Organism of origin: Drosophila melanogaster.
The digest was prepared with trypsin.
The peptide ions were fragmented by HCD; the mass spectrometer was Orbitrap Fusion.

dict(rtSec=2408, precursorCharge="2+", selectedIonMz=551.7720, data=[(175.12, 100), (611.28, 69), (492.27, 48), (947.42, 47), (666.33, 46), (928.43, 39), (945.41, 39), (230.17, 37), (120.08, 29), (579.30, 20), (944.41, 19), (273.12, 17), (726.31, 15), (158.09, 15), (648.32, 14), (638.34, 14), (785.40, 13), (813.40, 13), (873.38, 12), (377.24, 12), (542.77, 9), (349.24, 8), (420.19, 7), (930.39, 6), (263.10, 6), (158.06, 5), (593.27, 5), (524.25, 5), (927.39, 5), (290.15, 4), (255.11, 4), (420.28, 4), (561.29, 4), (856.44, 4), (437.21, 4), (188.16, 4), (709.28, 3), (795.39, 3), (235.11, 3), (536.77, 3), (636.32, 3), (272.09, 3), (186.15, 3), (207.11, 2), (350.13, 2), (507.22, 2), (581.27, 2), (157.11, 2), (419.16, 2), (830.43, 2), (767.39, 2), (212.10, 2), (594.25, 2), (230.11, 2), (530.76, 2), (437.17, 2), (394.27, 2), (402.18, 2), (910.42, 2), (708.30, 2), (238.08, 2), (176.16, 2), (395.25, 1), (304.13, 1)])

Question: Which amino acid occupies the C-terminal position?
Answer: It is arginine (R).

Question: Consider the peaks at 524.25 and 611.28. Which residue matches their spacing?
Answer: For a gap of 87.03, the match is serine (S), with residue mass 87.03.

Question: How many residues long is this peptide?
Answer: Residue count: 7.

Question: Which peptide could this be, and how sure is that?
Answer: [TMT6plex]-FDSSFDR
How sure: very strong, 99%
Not ruled out: none in contention

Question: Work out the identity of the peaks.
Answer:
- 120.08: immonium F
- 157.11: y_1-H2O
- 158.09: y_1-NH3
- 175.12: y_1
- 207.11: int(SF-CO)
- 230.17: whole tag
- 235.11: int(SF)
- 263.10: int(FD)
- 273.12: y_2-NH3
- 290.15: y_2
- 349.24: a_1
- 350.13: int(SFD)
- 377.24: b_1
- 420.19: y_3-NH3
- 437.17: int(DSSF)
- 437.21: y_3
- 492.27: b_2
- 507.22: y_4-NH3
- 524.25: y_4
- 542.77: precursor-H2O++
- 561.29: b_3-H2O
- 579.30: b_3
- 593.27: y_5-H2O
- 594.25: y_5-NH3
- 611.28: y_5
- 638.34: a_4
- 648.32: b_4-H2O
- 666.33: b_4
- 708.30: y_6-H2O
- 709.28: y_6-NH3
- 726.31: y_6
- 785.40: a_5
- 795.39: b_5-H2O
- 813.40: b_5
- 910.42: b_6-H2O
- 928.43: b_6

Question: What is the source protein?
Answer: peptidylprolyl isomerase (Fkbp14, Q9XZ54), residues 102 to 108; it is shared, with other genes numbering 1.

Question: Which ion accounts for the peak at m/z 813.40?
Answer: Identity of m/z 813.40: b_5 - the first 5 residues (FDSSF), charge 1+.

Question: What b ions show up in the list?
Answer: b1, b2, b3, b4, b5 and b6.

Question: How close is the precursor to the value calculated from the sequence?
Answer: The error is +0.1 ppm, given a calculated m/z of 551.7720.